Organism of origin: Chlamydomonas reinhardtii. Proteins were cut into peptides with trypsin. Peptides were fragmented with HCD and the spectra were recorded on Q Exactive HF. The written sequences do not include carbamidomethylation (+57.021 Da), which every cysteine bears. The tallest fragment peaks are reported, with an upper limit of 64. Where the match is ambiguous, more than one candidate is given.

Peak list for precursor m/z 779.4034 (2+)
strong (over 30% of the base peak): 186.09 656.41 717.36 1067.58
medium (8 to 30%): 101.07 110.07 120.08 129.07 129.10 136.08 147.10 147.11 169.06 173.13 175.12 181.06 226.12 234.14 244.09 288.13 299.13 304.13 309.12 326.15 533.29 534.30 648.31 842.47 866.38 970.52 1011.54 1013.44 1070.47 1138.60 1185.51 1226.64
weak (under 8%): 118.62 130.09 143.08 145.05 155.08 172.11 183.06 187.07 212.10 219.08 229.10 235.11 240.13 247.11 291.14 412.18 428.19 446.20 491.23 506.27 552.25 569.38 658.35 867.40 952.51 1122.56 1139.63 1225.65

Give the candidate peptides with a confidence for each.
GQFSAPGAADSPLALR (prob. 99%)

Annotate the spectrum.
* 175.12 = y(1)
* 569.38 = y(5)
* 656.41 = y(6)
* 842.47 = y(8)
* 970.52 = y(10)
* 1067.58 = y(11)
* 534.30 = y(11)^2
* 1138.60 = y(12)
* 1225.65 = y(13)
* 186.09 = b(2)
* 491.23 = b(5)
* 952.51 = y(10)-H2O
* 169.06 = b(2)-NH3
* 226.12 = APG internal
* 412.18 = PGAAD internal
* 101.07 = Imm-Q
* 120.08 = Imm-F
* 1226.64 = y(13) M+1

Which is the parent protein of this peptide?
IC97/Casc1 N-terminal domain-containing protein (CHLRE_14g631200v5, A0A2K3CYR5), residues 710 to 725 (shared; other genes: 1).